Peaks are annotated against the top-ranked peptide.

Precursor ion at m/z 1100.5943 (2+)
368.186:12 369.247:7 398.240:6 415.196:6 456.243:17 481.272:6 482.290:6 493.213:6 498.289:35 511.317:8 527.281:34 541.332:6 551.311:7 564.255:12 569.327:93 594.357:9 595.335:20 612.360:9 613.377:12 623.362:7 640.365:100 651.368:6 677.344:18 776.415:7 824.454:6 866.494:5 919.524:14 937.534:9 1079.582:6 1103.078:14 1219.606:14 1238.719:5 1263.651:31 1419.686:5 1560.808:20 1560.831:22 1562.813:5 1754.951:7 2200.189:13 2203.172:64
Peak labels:
y4: 493.213
y5: 564.255
y6: 677.344
y7: 776.415
y10: 1079.582
y12: 1263.651
y15: 1560.831
b4: 369.247
b5: 498.289
b6: 569.327
b7: 640.365
b9: 824.454
b10: 937.534
b6-H2O: 551.311
b10-H2O: 919.524
a6: 541.332
prec: 2200.189
Candidate peptides:
1. AALLEAAPSLPSGFVVLASC[Carbamidomethyl]AR [0.99]
Elemental formula: C98H162N26O29S
Calculated mass: 2199.1722 Da
Backbone bonds with an ion: 11 of 21
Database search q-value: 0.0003
From protein: Sedoheptulokinase (Shpk, Q9D5J6)
Location: 19-40
Species: Mus musculus
Observed mass: 2199.174 Da
Residues the ladder does not order: A1-L4, P8-S9, P11-S12, G13-V15, S19-R22

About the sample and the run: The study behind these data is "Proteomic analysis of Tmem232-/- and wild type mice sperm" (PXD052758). Taxonomy: Mus musculus. Cleaved with trypsin. Acquisition was done on timsTOF Pro. These are deconvoluted peaks, so an ion of higher charge, the precursor included, can appear at its 1+ m/z.